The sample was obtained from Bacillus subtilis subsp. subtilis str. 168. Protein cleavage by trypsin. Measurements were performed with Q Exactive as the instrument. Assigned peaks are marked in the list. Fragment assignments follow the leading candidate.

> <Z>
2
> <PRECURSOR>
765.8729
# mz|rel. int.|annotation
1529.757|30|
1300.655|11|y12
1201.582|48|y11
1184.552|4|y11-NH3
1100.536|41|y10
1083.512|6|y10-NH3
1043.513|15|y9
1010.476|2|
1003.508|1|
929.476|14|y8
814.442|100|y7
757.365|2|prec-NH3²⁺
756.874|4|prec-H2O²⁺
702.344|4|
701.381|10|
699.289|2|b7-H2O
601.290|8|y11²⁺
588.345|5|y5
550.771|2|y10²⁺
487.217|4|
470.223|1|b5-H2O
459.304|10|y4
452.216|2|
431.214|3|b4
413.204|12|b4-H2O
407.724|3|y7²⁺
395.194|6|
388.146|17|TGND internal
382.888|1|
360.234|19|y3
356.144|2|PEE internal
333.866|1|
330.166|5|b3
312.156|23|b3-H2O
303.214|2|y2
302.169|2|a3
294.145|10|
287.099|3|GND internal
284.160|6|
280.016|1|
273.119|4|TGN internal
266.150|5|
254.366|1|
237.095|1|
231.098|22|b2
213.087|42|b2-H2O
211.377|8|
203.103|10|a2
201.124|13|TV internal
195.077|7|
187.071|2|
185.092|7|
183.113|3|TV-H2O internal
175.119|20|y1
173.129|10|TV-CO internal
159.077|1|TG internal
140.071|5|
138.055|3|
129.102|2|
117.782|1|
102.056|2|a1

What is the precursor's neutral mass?
Computed: 1529.731 Da. Method: (m/z − 1.00728) × 2.

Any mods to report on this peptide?
Nope.

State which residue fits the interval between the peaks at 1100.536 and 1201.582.
A difference of 101.046 is observed; it matches threonine (T), residue mass 101.048.

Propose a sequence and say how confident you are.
{"ETVTGNDPEEVGKR": "high, 99%"}